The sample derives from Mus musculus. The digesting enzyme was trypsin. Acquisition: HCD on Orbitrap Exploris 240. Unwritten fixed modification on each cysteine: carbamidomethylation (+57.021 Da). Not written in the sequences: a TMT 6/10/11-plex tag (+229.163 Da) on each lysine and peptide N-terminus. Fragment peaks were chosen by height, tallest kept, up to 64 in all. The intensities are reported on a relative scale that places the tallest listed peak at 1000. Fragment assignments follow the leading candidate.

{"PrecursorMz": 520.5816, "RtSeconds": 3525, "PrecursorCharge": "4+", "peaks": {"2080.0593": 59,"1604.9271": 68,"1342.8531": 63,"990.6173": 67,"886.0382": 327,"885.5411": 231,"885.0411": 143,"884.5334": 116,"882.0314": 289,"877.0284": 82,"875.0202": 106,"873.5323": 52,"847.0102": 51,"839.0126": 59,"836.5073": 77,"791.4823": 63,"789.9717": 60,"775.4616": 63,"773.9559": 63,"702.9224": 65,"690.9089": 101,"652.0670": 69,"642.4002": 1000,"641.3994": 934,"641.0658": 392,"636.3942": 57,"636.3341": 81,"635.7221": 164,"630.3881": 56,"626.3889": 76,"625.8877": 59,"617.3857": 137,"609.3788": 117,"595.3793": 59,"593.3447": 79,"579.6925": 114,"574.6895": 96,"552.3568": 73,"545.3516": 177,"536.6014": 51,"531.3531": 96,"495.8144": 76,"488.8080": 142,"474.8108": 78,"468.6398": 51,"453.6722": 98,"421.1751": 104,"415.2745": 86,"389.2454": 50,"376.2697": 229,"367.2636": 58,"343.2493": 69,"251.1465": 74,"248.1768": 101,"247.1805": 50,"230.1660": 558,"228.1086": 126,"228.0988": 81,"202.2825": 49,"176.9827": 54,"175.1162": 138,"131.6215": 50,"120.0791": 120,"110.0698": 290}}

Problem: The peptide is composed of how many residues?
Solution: It contains 9 residues.

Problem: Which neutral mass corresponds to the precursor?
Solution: 2078.297 Da, which is the difference m/z − 1.00728 multiplied by 4.

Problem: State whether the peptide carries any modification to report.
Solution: No, none to report.

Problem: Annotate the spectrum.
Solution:
120.0791 → imm(F)
230.1660 → cleaved tag
343.2493 → b1
367.2636 → y2 2+
376.2697 → y1
415.2745 → b3 2+
488.8080 → b4 2+
495.8144 → y4 2+
545.3516 → b5 2+
552.3568 → y5 2+
579.6925 → y8 3+
609.3788 → b6 2+
625.8877 → y6 2+
626.3889 → y6 2+ isotope
990.6173 → y4

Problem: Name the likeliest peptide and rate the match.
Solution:
  IKEFLQEKK (99%)